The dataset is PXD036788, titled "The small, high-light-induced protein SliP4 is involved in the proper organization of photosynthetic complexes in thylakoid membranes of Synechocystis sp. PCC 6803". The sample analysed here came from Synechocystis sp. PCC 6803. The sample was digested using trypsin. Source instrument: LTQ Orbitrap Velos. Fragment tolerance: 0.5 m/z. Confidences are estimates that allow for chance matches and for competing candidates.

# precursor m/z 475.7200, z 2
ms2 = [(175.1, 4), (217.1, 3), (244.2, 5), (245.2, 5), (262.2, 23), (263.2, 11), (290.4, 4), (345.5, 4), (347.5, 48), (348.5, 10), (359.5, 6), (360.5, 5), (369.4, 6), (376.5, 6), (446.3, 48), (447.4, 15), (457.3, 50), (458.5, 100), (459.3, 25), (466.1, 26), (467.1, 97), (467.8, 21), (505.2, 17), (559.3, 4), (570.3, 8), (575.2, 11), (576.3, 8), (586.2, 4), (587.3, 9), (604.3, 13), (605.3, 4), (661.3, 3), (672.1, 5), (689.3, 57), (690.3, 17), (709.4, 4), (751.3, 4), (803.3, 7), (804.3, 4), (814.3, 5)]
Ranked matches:
#1 FNNQ[Deamidated]VGDR (prob. 0.98)
Mods: deamidation on Q4; Formula: C39H59N13O15; Precursor mass error: +0.1 ppm; Bonds covered: 7 of 7; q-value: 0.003; Protein match: Phycobilisome 32.1 kDa linker polypeptide, phycocyanin-associated, rod 1 (cpcC1, P73203); Protein positions: 153-160; Neutral mass: 949.425 Da; Residues the ladder does not order: none
Peak assignments: {"175.1": "y1", "347.5": "y3", "446.3": "y4", "575.2": "y5", "689.3": "y6", "803.3": "y7", "262.2": "b2", "505.2": "b4", "604.3": "b5", "661.3": "b6", "244.2": "b2-H2O", "245.2": "b2-NH3", "586.2": "b5-H2O", "587.3": "b5-NH3", "467.1": "prec-H2O++", "447.4": "y4 iso1", "605.3": "b5 iso1", "690.3": "y6 iso1", "804.3": "y7 iso1"}